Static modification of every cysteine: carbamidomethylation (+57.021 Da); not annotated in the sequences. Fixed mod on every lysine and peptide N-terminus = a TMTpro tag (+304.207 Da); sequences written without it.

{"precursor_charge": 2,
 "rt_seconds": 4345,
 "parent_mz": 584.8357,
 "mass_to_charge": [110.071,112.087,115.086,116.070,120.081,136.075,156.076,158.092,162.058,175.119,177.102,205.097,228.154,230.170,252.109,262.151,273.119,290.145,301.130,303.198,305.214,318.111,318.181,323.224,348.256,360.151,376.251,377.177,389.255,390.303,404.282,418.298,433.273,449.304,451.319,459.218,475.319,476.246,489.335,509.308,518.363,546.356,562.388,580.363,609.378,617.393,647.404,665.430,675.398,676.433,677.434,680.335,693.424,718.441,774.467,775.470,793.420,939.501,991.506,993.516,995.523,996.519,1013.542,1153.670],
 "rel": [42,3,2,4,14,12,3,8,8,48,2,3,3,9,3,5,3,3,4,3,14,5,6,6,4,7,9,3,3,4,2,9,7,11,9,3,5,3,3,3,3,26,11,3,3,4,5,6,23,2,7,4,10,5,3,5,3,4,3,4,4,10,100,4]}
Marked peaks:
| m/z | ion |
|---|---|
| 175.119 | y(1) +R |
| 290.145 | y(2) +D |
| 377.177 | y(3) +S |
| 476.246 | y(4) +V |
| 680.335 | y(6) +GF |
| 793.420 | y(7) +L |
| 376.251 | b(1) +A |
| 489.335 | b(2) +L |
| 546.356 | b(3) +G |
| 693.424 | b(4) +F |
| 158.092 | y(1)-NH3 |
| 273.119 | y(2)-NH3 |
| 360.151 | y(3)-NH3 |
| 459.218 | y(4)-NH3 |
| 348.256 | a(1) |
| 518.363 | a(3) |
| 665.430 | a(4) |
| 318.181 | LGF internal |
| 112.087 | imm(R-NH3) |
| 120.081 | imm(F) |
| 305.214 | cleaved tag |
Proposed peptide: ALGFVSDR
Match confidence: very high
Mods: only the fixed ones; Molecular formula: C46[13C]7H86N12[15N]2O15; Theoretical neutral mass: 1167.6573 Da; Share of listed intensity explained: 33%; Backbone bonds with an ion: 7 of 7; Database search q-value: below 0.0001; Residues the ladder does not order: none

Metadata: Sample organism: Mus musculus. The study asks whether the phosphatases Phlpp1 and Phlpp2 regulate endochondral ossification and how their loss changes chondrocyte signaling. Chondrocytes from wild type, Phlpp1-/-, Phlpp2-/- and Phlpp1/2 double knockout mice were profiled by TMTpro-multiplexed total and phospho-proteomics, alongside transcriptomics. Recorded for this sample: material: chondrocytes; extract: total protein (unenriched); fraction: 09. The peptides result from digestion with trypsin. The instrument in this experiment was Orbitrap Fusion Lumos.